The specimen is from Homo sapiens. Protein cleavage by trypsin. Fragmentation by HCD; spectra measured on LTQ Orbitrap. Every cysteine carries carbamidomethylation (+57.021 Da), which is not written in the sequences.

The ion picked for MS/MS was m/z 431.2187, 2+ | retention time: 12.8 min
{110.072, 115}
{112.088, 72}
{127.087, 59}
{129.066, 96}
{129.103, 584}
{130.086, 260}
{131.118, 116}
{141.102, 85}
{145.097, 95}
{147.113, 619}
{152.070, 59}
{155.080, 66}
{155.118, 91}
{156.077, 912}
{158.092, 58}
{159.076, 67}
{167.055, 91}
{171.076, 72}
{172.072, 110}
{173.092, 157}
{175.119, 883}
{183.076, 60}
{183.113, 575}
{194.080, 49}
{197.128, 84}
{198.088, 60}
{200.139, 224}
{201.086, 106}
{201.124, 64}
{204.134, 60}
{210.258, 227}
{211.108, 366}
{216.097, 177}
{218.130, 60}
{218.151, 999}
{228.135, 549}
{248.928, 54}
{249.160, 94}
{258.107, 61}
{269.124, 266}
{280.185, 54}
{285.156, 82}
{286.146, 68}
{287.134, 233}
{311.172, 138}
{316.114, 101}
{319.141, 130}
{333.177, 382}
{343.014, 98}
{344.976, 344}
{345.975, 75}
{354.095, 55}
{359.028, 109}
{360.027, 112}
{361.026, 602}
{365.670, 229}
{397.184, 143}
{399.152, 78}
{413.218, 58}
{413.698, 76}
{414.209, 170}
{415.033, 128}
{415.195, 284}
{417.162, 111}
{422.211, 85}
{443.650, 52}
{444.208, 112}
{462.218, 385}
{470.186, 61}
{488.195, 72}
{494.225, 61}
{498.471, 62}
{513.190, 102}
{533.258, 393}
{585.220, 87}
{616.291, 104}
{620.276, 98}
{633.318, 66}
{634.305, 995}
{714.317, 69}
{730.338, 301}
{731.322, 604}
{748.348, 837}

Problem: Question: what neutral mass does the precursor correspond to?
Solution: With 1.00728 as the proton mass, (m/z − 1.00728) × 2 = 860.423 Da.

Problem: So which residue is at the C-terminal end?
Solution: That is lysine (K).

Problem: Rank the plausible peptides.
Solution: LNTAEDAK [99%]

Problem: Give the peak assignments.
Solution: {"y1": 147.113, "y2": 218.151, "y3": 333.177, "y4": 462.218, "y5": 533.258, "y6": 634.305, "y7": 748.348, "b2": 228.135, "y1-H2O": 129.103, "y1-NH3": 130.086, "y2-NH3": 201.124, "y4-H2O": 444.208, "y6-H2O": 616.291, "y7-H2O": 730.338, "y7-NH3": 731.322, "y7-H2O++": 365.670, "b2-NH3": 211.108, "b3-H2O": 311.172, "a2": 200.139, "precursor-H2O++": 422.211, "int(TA-CO)": 145.097, "int(TA)": 173.092, "int(AE-H2O)": 183.076, "int(NT-H2O)": 198.088, "int(AE)": 201.086, "int(NT)": 216.097, "int(NTA-H2O)": 269.124, "int(NTA)": 287.134, "int(AED)": 316.114, "int(TAED)": 417.162}